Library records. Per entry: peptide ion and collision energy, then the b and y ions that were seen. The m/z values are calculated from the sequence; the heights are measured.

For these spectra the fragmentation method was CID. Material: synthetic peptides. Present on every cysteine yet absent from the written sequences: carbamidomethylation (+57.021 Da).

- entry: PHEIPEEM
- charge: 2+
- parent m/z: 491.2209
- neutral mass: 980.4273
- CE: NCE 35
n	Ion m/z	Abundance	annotation
1	150.058	100	y1
2	235.119	70	b2
3	279.101	60	y2
4	352.174	30	b6^2+
5	364.162	110	b3
6	408.144	140	y3
7	416.695	280	b7^2+
8	442.695	50	y7^2+
9	477.246	889	b4
10	505.196	999	y4
11	574.298	70	b5
12	618.280	100	y5
13	703.341	280	b6
14	747.323	20	y6
15	832.384	529	b7

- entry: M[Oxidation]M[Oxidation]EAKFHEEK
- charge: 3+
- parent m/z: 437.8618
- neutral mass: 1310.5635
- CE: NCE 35
n	Ion m/z	Abundance	annotation
1	147.113	60	y1
2	203.103	60	y3^2+
3	271.632	60	y4^2+
4	276.155	250	y2
5	295.078	120	b2
6	312.130	30	b5^2+
7	345.166	220	y5^2+
8	385.664	50	b6^2+
9	405.198	290	y3
10	409.214	60	y6^2+
11	424.121	190	b3
12	444.732	200	y7^2+
13	454.194	120	b7^2+
14	495.158	60	b4
15	509.254	450	y8^2+
16	518.715	999	b8^2+
17	542.257	210	y4
18	582.771	140	y9^2+
19	583.236	579	b9^2+
20	623.253	40	b5
21	689.325	80	y5

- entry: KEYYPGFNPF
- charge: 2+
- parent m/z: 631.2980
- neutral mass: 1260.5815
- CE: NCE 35
n	Ion m/z	Abundance	annotation
1	258.145	20	b2
2	263.139	370	y2
3	377.182	120	y3
4	421.208	120	b3
5	500.232	30	b8^2+
6	548.759	90	b9^2+
7	581.272	30	y5
8	584.271	899	b4
9	678.325	999	y6
10	681.324	30	b5
11	841.388	120	y7
12	885.414	210	b7
13	999.457	519	b8

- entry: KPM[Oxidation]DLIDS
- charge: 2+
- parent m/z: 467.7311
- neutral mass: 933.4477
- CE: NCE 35
n	Ion m/z	Abundance	annotation
1	221.077	441	y2
2	226.155	44	b2
3	334.161	29	y3
4	357.696	44	b6^2+
5	373.190	29	b3
6	415.210	455	b7^2+
7	447.245	15	y4
8	488.217	29	b4
9	562.272	15	y5
10	601.301	147	b5
11	709.307	29	y6
12	714.385	999	b6
13	829.412	529	b7

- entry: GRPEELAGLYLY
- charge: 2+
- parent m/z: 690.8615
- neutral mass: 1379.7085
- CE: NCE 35
n	Ion m/z	Abundance	annotation
1	214.130	10	b2
2	295.165	110	y2
3	377.198	10	b7^2+
4	405.709	20	b8^2+
5	440.225	30	b4
6	458.229	90	y3
7	462.251	70	b9^2+
8	543.783	629	b10^2+
9	569.268	70	b5
10	571.313	30	y4
11	600.325	999	b11^2+
12	628.334	100	y5
13	662.351	689	y11^2+
14	682.352	70	b6
15	699.371	10	y6
16	753.389	130	b7
17	810.410	70	b8
18	812.455	20	y7
19	923.495	400	b9
20	941.498	20	y8
21	1086.558	410	b10
22	1167.593	40	y10
23	1199.642	60	b11